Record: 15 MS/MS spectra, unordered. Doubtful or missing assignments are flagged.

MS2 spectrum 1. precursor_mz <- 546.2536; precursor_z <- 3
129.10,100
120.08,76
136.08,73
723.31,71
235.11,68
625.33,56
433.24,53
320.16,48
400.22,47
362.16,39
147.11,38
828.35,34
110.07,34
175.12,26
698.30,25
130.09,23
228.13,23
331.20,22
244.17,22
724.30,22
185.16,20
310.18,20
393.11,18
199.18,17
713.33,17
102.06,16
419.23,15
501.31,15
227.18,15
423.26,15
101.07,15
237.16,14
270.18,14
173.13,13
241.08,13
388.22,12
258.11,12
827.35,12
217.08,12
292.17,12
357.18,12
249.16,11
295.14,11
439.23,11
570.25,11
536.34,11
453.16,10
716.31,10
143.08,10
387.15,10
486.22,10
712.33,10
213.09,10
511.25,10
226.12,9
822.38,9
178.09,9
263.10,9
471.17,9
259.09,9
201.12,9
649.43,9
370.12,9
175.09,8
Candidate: VQEEETVVPQS[+79.9663]PSK, confident, 98%
Assigned peaks:
* 147.11 = y1
* 331.20 = y3
* 723.31 = y6
* 362.16 = y6(2+)
* 822.38 = y7
* 228.13 = b2
* 357.18 = b3
* 486.22 = b4
* 716.31 = b6
* 129.10 = y1-H2O
* 130.09 = y1-NH3
* 400.22 = y4-H3PO4
* 625.33 = y6-H3PO4
* 698.30 = b6-H2O
* 387.15 = QEE internal
* 393.11 = PQS[+79.9663] internal
* 101.07 = Imm-Q
* 102.06 = Imm-E

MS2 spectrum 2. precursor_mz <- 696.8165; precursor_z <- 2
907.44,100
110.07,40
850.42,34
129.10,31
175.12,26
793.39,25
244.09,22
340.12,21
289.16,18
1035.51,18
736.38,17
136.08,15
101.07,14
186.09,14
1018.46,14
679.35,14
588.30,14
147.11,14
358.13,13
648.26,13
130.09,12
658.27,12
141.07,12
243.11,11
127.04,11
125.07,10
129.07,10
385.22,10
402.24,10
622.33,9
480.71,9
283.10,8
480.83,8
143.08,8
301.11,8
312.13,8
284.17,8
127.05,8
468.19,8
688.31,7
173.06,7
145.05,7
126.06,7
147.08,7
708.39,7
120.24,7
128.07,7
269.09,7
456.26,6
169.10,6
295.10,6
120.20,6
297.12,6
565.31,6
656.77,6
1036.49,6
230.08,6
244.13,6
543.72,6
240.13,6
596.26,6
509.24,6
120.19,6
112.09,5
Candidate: GGAGN[+0.9840]QGGGGGGYINR, fairly confident, 95%
Assigned peaks:
* 175.12 = y1
* 289.16 = y2
* 402.24 = y3
* 565.31 = y4
* 622.33 = y5
* 679.35 = y6
* 736.38 = y7
* 793.39 = y8
* 850.42 = y9
* 907.44 = y10
* 1035.51 = y11
* 186.09 = b3
* 243.11 = b4
* 358.13 = b5
* 385.22 = y3-NH3
* 1018.46 = y11-NH3
* 340.12 = b5-H2O
* 468.19 = b6-H2O
* 688.31 = precursor-NH3(2+)
* 129.07 = GA internal
* 173.06 = GN[+0.9840] internal
* 244.09 = N[+0.9840]Q internal
* 301.11 = GN[+0.9840]Q internal
* 101.07 = Imm-Q
* 112.09 = Imm-R-NH3
* 136.08 = Imm-Y

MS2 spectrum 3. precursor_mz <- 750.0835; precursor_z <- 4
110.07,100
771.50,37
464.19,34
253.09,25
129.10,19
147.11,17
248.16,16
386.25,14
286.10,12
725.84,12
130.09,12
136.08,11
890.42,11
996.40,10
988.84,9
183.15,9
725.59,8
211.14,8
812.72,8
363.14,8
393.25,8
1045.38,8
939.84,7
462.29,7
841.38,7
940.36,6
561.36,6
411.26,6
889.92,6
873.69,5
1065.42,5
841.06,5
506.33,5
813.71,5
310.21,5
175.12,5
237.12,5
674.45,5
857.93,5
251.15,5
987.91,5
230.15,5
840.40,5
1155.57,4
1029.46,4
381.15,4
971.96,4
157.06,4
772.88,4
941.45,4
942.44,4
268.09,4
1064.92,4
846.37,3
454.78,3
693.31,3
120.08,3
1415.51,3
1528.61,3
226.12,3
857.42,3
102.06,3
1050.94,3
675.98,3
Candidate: HDQT[+79.9663]PQDDDEDREEGELHPLVTITK, leaning, 80%
Assigned peaks:
* 147.11 = y1
* 248.16 = y2
* 462.29 = y4
* 561.36 = y5
* 674.45 = y6
* 771.50 = y7
* 386.25 = y7(2+)
* 454.78 = y8(2+)
* 812.72 = y21(3+)
* 253.09 = b2
* 381.15 = b3
* 988.84 = b16(2+)
* 1045.38 = b17(2+)
* 129.10 = y1-H2O
* 130.09 = y1-NH3
* 230.15 = y2-H2O
* 363.14 = b3-H2O
* 464.19 = b4-H3PO4
* 996.40 = b17-H3PO4(2+)
* 1064.92 = b18-H3PO4(2+)
* 725.59 = precursor-H3PO4(4+)
* 183.15 = PL-CO internal
* 211.14 = PL internal
* 226.12 = PQ internal
* 251.15 = LH internal
* 310.21 = PLV internal
* 411.26 = PLVT internal
* 102.06 = Imm-E
* 110.07 = Imm-H
* 725.84 = precursor-H3PO4(4+) M+1
* 1065.42 = b18-H3PO4(2+) M+1

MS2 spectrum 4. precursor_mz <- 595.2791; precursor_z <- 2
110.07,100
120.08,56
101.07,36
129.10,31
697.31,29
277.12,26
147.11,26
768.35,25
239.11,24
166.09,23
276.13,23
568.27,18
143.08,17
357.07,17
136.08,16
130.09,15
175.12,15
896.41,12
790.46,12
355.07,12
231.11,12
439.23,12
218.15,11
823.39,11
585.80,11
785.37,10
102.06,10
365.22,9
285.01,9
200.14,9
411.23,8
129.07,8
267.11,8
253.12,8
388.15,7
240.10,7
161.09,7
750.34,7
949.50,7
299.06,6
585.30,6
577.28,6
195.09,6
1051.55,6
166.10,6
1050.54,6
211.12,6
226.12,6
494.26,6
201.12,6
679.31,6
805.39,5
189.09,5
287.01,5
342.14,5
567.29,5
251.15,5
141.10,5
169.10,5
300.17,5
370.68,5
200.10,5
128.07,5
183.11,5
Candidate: STLHEEAQQF, confident, 99%
Assigned peaks:
* 166.09 = y1
* 189.09 = b2
* 439.23 = b4
* 568.27 = b5
* 697.31 = b6
* 768.35 = b7
* 896.41 = b8
* 276.13 = y2-H2O
* 277.12 = y2-NH3
* 679.31 = b6-H2O
* 750.34 = b7-H2O
* 161.09 = a2
* 411.23 = a4
* 101.07 = Imm-Q
* 102.06 = Imm-E
* 110.07 = Imm-H
* 120.08 = Imm-F

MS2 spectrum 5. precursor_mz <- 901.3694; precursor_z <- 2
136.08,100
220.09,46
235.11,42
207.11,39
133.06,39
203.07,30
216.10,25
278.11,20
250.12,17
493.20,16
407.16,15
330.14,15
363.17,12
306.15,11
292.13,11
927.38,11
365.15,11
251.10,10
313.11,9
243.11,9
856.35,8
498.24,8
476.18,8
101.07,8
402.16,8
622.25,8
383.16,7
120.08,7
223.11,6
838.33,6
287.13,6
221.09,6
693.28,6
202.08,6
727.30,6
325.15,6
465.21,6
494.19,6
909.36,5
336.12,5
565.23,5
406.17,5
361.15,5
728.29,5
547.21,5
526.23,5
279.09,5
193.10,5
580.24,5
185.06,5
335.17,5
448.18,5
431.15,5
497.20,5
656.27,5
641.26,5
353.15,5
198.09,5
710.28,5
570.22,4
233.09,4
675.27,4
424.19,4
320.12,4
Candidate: AYAGYDSQAYSQNYSN, confident, 99%
Assigned peaks:
* 133.06 = y1
* 220.09 = y2
* 383.16 = y3
* 497.20 = y4
* 235.11 = b2
* 306.15 = b3
* 363.17 = b4
* 526.23 = b5
* 641.26 = b6
* 728.29 = b7
* 856.35 = b8
* 927.38 = b9
* 202.08 = y2-H2O
* 203.07 = y2-NH3
* 365.15 = y3-H2O
* 710.28 = b7-H2O
* 838.33 = b8-H2O
* 207.11 = a2
* 335.17 = a4
* 498.24 = a5
* 193.10 = GY-CO internal
* 198.09 = SQ-H2O internal
* 216.10 = SQ internal
* 221.09 = GY internal
* 223.11 = YS-CO internal
* 233.09 = YS-H2O internal
* 243.11 = QN internal
* 250.12 = NY-CO internal
* 251.10 = YS internal
* 278.11 = NY internal
* 287.13 = SQA internal
* 292.13 = YAG internal
* 330.14 = SQN internal
* 336.12 = GYD internal
* 402.16 = DSQA internal
* 406.17 = QNY internal
* 407.16 = AGYD internal
* 493.20 = YSQN internal
* 494.19 = YDSQ internal
* 101.07 = Imm-Q
* 136.08 = Imm-Y

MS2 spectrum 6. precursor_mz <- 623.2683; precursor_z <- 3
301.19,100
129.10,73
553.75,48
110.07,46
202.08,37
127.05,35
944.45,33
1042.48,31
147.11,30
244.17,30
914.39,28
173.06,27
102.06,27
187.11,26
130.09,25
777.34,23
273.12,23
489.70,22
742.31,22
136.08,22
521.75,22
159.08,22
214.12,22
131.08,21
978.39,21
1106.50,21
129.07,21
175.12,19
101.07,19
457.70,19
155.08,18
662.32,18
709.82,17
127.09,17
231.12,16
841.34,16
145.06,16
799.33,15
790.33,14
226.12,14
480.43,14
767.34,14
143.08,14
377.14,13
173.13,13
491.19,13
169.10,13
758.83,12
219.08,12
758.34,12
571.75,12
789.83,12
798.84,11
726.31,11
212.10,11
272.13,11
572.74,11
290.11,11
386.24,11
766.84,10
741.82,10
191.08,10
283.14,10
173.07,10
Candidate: GDVNSAW[+31.9898]KHDM[+15.9949]YDGPK, fairly confident, 85%
Assigned peaks:
* 147.11 = y1
* 244.17 = y2
* 301.19 = y3
* 726.31 = y6
* 841.34 = y7
* 978.39 = y8
* 489.70 = y8(2+)
* 1106.50 = y9
* 553.75 = y9(2+)
* 741.82 = y12(2+)
* 798.84 = y13(2+)
* 173.06 = b2
* 272.13 = b3
* 571.75 = b10(2+)
* 129.10 = y1-H2O
* 130.09 = y1-NH3
* 662.32 = y6-CH4SO
* 777.34 = y7-CH4SO
* 457.70 = y8-CH4SO(2+)
* 521.75 = y9-CH4SO(2+)
* 709.82 = y12-CH4SO(2+)
* 766.84 = y13-CH4SO(2+)
* 789.83 = y13-H2O(2+)
* 790.33 = y13-NH3(2+)
* 145.06 = a2
* 273.12 = NSA internal
* 377.14 = SAW[+31.9898] internal
* 110.07 = Imm-H
* 136.08 = Imm-Y
* 767.34 = y13-CH4SO(2+) M+1

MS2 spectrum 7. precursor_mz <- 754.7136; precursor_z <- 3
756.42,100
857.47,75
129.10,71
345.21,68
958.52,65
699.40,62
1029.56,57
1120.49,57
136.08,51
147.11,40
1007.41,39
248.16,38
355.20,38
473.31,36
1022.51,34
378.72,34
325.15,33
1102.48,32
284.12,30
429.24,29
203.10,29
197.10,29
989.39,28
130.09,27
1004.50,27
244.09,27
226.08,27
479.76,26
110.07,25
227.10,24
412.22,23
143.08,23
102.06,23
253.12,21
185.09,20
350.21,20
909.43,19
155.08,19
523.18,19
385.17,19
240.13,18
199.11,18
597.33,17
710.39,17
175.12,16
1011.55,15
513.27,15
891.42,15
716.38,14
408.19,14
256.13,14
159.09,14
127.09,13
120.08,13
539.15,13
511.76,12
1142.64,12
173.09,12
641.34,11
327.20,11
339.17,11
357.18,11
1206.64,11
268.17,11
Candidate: ENLS[+79.9663]PKEEILATTGPEKPTK, fairly confident, 95%
Assigned peaks:
* 147.11 = y1
* 248.16 = y2
* 345.21 = y3
* 473.31 = y4
* 699.40 = y6
* 350.21 = y6(2+)
* 756.42 = y7
* 378.72 = y7(2+)
* 857.47 = y8
* 429.24 = y8(2+)
* 958.52 = y9
* 479.76 = y9(2+)
* 1029.56 = y10
* 1142.64 = y11
* 244.09 = b2
* 357.18 = b3
* 1007.41 = b8
* 1120.49 = b9
* 129.10 = y1-H2O
* 130.09 = y1-NH3
* 327.20 = y3-H2O
* 1011.55 = y10-H2O
* 226.08 = b2-H2O
* 339.17 = b3-H2O
* 909.43 = b8-H3PO4
* 989.39 = b8-H2O
* 1022.51 = b9-H3PO4
* 1102.48 = b9-H2O
* 511.76 = b9-H3PO4(2+)
* 1206.64 = b11-H3PO4
* 102.06 = a1
* 127.09 = GP-CO internal
* 155.08 = GP internal
* 173.09 = AT internal
* 185.09 = TT-H2O internal
* 199.11 = PT internal
* 203.10 = TT internal
* 227.10 = PE internal
* 256.13 = TGP internal
* 284.12 = GPE internal
* 355.20 = PKE internal
* 385.17 = TGPE internal
* 412.22 = GPEK internal

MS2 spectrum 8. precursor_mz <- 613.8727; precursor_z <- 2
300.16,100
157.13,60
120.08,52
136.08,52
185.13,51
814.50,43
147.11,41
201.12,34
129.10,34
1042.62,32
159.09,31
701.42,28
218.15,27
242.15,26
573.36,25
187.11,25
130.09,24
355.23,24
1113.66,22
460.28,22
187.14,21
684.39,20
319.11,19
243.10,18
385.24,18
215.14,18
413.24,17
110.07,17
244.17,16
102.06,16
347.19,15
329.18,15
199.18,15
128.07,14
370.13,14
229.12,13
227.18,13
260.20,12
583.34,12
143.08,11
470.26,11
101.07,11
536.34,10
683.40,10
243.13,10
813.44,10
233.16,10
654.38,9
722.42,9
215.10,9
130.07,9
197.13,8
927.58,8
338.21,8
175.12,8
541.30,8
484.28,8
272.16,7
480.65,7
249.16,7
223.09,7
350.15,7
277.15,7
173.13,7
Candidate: IADIIQLLEAK, confident, 99%
Assigned peaks:
* 147.11 = y1
* 218.15 = y2
* 347.19 = y3
* 460.28 = y4
* 573.36 = y5
* 701.42 = y6
* 814.50 = y7
* 927.58 = y8
* 1042.62 = y9
* 1113.66 = y10
* 185.13 = b2
* 300.16 = b3
* 413.24 = b4
* 654.38 = b6
* 129.10 = y1-H2O
* 130.09 = y1-NH3
* 201.12 = y2-NH3
* 329.18 = y3-H2O
* 683.40 = y6-H2O
* 684.39 = y6-NH3
* 157.13 = a2
* 272.16 = a3
* 385.24 = a4
* 199.18 = II-CO internal
* 215.14 = LE-CO internal
* 227.18 = II internal
* 229.12 = DI internal
* 242.15 = IQ internal
* 243.13 = LE internal
* 355.23 = IIQ internal
* 470.26 = DIIQ internal
* 484.28 = QLLE internal
* 101.07 = Imm-Q
* 102.06 = Imm-E

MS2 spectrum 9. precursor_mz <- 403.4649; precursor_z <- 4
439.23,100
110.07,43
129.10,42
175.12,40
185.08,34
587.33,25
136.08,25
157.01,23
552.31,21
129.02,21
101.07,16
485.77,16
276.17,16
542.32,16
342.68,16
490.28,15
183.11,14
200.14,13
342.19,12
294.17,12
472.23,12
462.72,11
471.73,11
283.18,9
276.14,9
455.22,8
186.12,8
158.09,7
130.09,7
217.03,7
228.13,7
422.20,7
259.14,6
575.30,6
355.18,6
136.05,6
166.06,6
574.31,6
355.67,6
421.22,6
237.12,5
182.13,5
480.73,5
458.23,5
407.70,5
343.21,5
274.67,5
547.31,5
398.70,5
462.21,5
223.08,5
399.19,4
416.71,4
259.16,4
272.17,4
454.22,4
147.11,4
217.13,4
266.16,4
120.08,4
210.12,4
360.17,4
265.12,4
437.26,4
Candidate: QVVQHH[+15.9949]SQVIYTR, tentative, 55%; QVVQH[+15.9949]HSQVIYTR, doubtful, 15%
Assigned peaks, taking the likeliest candidate:
* 175.12 = y1
* 276.17 = y2
* 439.23 = y3
* 552.31 = y4
* 228.13 = b2
* 416.71 = b7(2+)
* 480.73 = b8(2+)
* 158.09 = y1-NH3
* 259.14 = y2-NH3
* 421.22 = y3-H2O
* 422.20 = y3-NH3
* 210.12 = b2-H2O
* 574.31 = b5-H2O
* 575.30 = b5-NH3
* 407.70 = b7-H2O(2+)
* 471.73 = b8-H2O(2+)
* 472.23 = b8-NH3(2+)
* 101.07 = a1
* 200.14 = a2
* 237.12 = YT-CO internal
* 265.12 = YT internal
* 110.07 = Imm-H
* 136.08 = Imm-Y

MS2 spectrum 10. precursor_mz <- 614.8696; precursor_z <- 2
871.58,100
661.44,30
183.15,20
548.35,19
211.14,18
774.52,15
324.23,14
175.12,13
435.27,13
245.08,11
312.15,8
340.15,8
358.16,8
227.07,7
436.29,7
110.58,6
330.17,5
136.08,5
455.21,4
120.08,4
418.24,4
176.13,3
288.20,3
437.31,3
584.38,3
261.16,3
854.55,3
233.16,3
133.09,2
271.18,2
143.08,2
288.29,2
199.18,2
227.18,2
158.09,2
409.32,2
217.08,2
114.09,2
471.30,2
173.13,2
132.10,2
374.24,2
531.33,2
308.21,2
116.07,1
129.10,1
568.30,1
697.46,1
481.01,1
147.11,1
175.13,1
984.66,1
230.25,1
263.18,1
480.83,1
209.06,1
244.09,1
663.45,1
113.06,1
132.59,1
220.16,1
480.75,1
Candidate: [+27.9949]-ESLPLLIFLR, leaning, 80%; ES[+27.9949]LPLLIFLR, doubtful, 5%
Assigned peaks, taking the likeliest candidate:
* 175.12 = y1
* 288.20 = y2
* 435.27 = y3
* 548.35 = y4
* 661.44 = y5
* 774.52 = y6
* 871.58 = y7
* 436.29 = y7(2+)
* 984.66 = y8
* 245.08 = b2
* 358.16 = b3
* 455.21 = b4
* 568.30 = b5
* 158.09 = y1-NH3
* 271.18 = y2-NH3
* 418.24 = y3-NH3
* 531.33 = y4-NH3
* 854.55 = y7-NH3
* 227.07 = b2-H2O
* 340.15 = b3-H2O
* 217.08 = a2
* 330.17 = a3
* 183.15 = LP-CO internal
* 199.18 = LL-CO internal
* 211.14 = LP internal
* 227.18 = LL internal
* 233.16 = IF-CO internal
* 261.16 = IF internal
* 324.23 = LPL internal
* 374.24 = LIF internal
* 437.31 = LPLL internal
* 584.38 = PLLIF internal
* 697.46 = PLLIFL internal
* 120.08 = Imm-F

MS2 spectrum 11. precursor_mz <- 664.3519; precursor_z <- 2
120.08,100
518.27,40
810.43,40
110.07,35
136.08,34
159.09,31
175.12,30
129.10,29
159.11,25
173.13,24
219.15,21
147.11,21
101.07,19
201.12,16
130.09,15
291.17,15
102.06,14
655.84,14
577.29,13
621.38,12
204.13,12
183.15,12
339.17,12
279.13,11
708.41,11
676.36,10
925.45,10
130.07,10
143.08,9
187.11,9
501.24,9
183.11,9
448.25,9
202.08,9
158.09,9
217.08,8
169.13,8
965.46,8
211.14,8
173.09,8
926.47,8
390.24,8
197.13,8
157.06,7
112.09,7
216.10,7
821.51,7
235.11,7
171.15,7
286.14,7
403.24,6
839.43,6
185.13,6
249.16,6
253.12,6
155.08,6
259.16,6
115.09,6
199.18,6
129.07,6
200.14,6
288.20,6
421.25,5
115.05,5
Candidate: not identified

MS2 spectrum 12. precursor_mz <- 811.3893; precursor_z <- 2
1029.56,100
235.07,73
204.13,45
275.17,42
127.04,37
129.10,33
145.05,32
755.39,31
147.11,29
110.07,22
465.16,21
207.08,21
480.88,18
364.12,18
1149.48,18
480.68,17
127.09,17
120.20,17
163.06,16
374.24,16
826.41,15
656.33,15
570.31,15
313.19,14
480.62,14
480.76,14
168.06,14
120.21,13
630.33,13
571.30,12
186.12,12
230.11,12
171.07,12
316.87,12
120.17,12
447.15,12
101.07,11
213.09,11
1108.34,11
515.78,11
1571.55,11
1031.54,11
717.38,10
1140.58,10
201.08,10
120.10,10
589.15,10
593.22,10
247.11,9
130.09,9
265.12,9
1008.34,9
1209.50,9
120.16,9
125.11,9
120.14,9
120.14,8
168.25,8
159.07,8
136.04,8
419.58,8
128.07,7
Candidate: AM[+31.9898]ETQPSKEDVVAGK, fairly confident, 90%
Assigned peaks:
* 147.11 = y1
* 204.13 = y2
* 275.17 = y3
* 374.24 = y4
* 717.38 = y7
* 1029.56 = y10
* 235.07 = b2
* 364.12 = b3
* 465.16 = b4
* 593.22 = b5
* 1149.48 = b10
* 129.10 = y1-H2O
* 130.09 = y1-NH3
* 186.12 = y2-H2O
* 1140.58 = y11-NH3
* 570.31 = y11-H2O(2+)
* 447.15 = b4-H2O
* 207.08 = a2
* 230.11 = TQ internal
* 313.19 = PSK internal
* 656.33 = PSKEDV internal
* 101.07 = Imm-Q

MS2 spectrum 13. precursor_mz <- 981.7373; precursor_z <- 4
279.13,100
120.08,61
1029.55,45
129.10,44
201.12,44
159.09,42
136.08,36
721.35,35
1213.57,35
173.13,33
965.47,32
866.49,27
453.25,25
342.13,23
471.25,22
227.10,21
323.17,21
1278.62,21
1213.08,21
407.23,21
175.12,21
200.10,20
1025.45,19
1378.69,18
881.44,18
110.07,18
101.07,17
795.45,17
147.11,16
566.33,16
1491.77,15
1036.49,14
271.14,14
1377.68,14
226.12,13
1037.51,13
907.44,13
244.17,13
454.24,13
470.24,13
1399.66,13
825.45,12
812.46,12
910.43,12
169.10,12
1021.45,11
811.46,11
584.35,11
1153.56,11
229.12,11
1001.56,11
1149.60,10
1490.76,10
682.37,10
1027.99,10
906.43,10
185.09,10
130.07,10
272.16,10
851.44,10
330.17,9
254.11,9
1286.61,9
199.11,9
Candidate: LFHGLNLAYPPQFPSSVLQDSEESLKDEASFVSDR via the M+1 peak, fairly confident, 85%
Assigned peaks:
* 175.12 = y1
* 910.43 = y8
* 1025.45 = y9
* 1153.56 = y10
* 1027.99 = y18(2+)
* 1213.08 = y22(2+)
* 1286.61 = y23(2+)
* 965.47 = y26(3+)
* 682.37 = b6
* 795.45 = b7
* 866.49 = b8
* 1029.55 = b9
* 1001.56 = a9
* 323.17 = PPQ internal
* 330.17 = ESL internal
* 470.24 = PPQF internal
* 101.07 = Imm-Q
* 110.07 = Imm-H
* 120.08 = Imm-F
* 136.08 = Imm-Y
* 1213.57 = y22(2+) M+1

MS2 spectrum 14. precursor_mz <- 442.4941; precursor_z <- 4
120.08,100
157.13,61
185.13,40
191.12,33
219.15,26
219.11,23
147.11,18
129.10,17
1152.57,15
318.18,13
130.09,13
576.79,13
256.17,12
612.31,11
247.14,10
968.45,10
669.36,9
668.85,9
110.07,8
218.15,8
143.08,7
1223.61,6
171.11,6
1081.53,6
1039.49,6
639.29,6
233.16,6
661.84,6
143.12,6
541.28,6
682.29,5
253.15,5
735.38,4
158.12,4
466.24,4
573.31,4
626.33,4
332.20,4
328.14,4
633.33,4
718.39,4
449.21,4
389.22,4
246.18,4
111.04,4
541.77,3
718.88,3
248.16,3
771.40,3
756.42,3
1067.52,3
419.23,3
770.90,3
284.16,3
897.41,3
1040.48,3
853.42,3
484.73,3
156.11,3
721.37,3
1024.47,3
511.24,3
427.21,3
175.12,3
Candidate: LASLSTDLSEIVAALNK with a sodium ion in place of a proton (+21.982 Da); the site is not settled, tentative, 40%; AVYWVEHVSRHKGAK, doubtful, 5%
Assigned peaks, taking the likeliest candidate:
* 147.11 = y1
* 185.13 = b2
* 1039.49 = b10
* 1152.57 = b11
* 129.10 = y1-H2O
* 130.09 = y1-NH3
* 157.13 = a2
* 256.17 = AAL internal

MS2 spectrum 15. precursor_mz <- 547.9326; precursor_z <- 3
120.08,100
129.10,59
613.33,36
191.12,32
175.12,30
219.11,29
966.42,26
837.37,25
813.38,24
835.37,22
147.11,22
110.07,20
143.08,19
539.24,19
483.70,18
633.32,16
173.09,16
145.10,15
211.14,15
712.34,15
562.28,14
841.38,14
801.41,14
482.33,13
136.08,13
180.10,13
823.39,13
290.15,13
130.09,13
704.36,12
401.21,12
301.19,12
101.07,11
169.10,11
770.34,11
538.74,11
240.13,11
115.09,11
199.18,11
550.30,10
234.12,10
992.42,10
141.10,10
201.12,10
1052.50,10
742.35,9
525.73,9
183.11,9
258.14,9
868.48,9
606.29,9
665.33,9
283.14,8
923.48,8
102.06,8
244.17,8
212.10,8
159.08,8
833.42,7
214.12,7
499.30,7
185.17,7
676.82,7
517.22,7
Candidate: unidentified

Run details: Species of origin: Drosophila melanogaster. Proteolytic enzyme: trypsin. Acquired on Q Exactive with HCD.